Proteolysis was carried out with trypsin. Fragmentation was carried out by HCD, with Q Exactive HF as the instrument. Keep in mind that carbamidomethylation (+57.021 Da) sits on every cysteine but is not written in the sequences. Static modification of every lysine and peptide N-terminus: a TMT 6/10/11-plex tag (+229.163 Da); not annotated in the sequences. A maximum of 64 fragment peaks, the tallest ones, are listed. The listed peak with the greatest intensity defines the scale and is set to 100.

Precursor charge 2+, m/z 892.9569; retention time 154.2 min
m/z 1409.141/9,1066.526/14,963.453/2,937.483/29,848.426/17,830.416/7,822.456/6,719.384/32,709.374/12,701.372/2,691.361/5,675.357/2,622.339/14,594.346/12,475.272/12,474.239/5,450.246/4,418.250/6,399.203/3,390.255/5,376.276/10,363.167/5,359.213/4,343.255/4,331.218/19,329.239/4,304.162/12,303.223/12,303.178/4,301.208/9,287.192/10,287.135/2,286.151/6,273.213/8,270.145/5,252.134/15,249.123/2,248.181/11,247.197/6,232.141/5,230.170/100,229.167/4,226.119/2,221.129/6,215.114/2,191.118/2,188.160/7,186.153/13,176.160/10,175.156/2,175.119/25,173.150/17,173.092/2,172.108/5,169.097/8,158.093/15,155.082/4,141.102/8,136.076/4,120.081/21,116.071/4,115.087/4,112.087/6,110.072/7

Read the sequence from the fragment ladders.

The precursor appears at m/z 892.9569 with charge 2+; its neutral mass is 1783.899 Da.

With water plus a proton (19.018) as the starting point, the y ladder from the C-terminus reads:
y1 175.119: +156.101 = R
y2 232.141: +57.022 = G
y3 303.178: +71.037 = A
y4 450.246: +147.068 = F
y? 719.384: +269.138 = unidentified residues
y? 848.426: +129.042 = E
y? 963.453: +115.027 = D
What remains between the final y ion and the whole peptide (MH+)? 821.45 = unidentified residues

Series: b; read from: N-terminus; start: a proton (1.007):
b1 331.218: +330.211 = T with the terminal +229.16
b2 418.250: +87.032 = S
b3 475.272: +57.022 = G
b4 622.339: +147.067 = F
b5 709.374: +87.035 = S
b6 822.456: +113.082 = L/I
b7 937.483: +115.027 = D
b8 1066.526: +129.043 = E

Partial sequence: TSGFSLDE[269.138]FAGR. Each L may be isoleucine.

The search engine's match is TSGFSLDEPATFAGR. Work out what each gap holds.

The gap of 269.138 is PAT, calculated 269.138.
The whole peptide comes to 1783.894 Da, against 1783.899 measured.

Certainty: secure
Peak labels: R-NH3 immonium = 112.09 | F immonium = 120.08 | internal-PA-CO = 141.10 | internal-AT-H2O = 155.08 | y1-NH3 = 158.09 | internal-PA = 169.10 | internal-AT = 173.09 | y1 = 175.12 | y2-NH3 = 215.11 | internal-TF-CO = 221.13 | whole tag = 230.17 | y2 = 232.14 | internal-TF = 249.12 | internal-PAT-H2O = 252.13 | internal-PAT = 270.15 | y3-NH3 = 286.15 | y3 = 303.18 | a1 = 303.22 | b1 = 331.22 | a2 = 390.26 | b2 = 418.25 | y4 = 450.25 | b3 = 475.27 | a4 = 594.35 | b4 = 622.34 | b5-H2O = 691.36 | y7-H2O = 701.37 | b5 = 709.37 | y7 = 719.38 | b6 = 822.46 | y8-H2O = 830.42 | y8 = 848.43 | b7 = 937.48 | y9 = 963.45 | b8 = 1066.53